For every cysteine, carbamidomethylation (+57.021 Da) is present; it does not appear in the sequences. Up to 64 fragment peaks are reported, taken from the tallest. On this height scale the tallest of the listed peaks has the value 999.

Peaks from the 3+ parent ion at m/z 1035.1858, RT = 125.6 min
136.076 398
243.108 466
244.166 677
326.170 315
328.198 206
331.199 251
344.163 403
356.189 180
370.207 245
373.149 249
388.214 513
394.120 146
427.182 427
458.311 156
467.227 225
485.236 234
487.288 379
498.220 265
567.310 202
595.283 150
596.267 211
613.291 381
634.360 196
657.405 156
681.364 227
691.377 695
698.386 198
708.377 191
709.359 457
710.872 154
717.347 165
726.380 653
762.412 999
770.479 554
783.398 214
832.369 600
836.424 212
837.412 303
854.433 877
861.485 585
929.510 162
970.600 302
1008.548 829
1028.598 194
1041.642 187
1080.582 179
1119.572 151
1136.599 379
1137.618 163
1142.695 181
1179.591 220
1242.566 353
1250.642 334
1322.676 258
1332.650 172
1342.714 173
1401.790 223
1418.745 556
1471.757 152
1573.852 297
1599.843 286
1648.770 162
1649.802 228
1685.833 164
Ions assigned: 136.08 immonium Y | 243.11 b3 | 244.17 y2 | 326.17 PLD internal | 328.20 a4 | 331.20 y3 | 356.19 b4 | 370.21 y4-H2O | 388.21 y4 | 467.23 b5-H2O | 485.24 b5 | 487.29 y5 | 595.28 b6-H2O | 596.27 b6-NH3 | 613.29 b6 | 634.36 y6 | 691.38 y7 | 698.39 a7 | 708.38 b7-H2O | 709.36 b7-NH3 | 717.35 PLDLYD internal | 726.38 b7 | 762.41 y8 | 783.40 b8 | 836.42 b9-H2O | 837.41 b9-NH3 | 854.43 b9 | 861.49 y9 | 1008.55 y10 | 1119.57 y11-NH3 | 1136.60 y11 | 1179.59 b12 | 1250.64 y12 | 1418.75 y14 | 1648.77 y16 | 1685.83 b16
Best hit: AGNIEQIGAPLDLYDDPANQFVAGFVGSPK
Estimated probability: 99%
Alternative assignments: nothing close
Mods: none
Elemental formula: C140H211N35O45
Precursor mass error: +1.8 ppm
Share of listed intensity explained: 65%
Bonds covered: 21 of 29

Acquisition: The protease used was trypsin. The mass spectrometer used was Orbitrap Exploris 480, with HCD as the fragmentation method.